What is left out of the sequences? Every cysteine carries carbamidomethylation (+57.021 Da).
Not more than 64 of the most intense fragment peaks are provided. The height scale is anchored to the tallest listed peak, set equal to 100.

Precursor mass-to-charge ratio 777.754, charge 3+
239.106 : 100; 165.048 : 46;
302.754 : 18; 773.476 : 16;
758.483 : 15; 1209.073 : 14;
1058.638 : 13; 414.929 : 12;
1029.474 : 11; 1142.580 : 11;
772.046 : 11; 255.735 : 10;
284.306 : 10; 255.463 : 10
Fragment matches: 773.476 y7 | 1058.638 y10 | 1029.474 b10 | 1142.580 b11
What it could be:
#1 QLM(ox)NPMAVAGLMATLVSLLDVK [25%]
#2 QLMNPM(ox)AVAGLMATLVSLLDVK [25%]
#3 QLMNPMAVAGLM(ox)ATLVSLLDVK [10%]
#4 another sequence or form [40%]
These differ only in where the modification sits.
Neutral mass: 2330.240 Da

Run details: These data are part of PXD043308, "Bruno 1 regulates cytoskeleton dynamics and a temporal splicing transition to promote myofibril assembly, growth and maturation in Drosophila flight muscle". The sample under study is from Drosophila melanogaster. The study examines how the CELF family RNA-binding protein Bruno 1 (Bru1) controls myofibril assembly, growth and maturation and a developmental splicing transition in Drosophila indirect flight muscle. Whole-proteome label-free mass spectrometry compared control (w1118) and bru1 mutant (bru1M2) flight muscle at 72 h after puparium formation and in 1-day adults, with 4 biological replicates per genotype, alongside mRNA-Seq. Conditions of this sample: material: flight muscle. The digesting enzyme was trypsin. Measured on Q Exactive HF (HCD).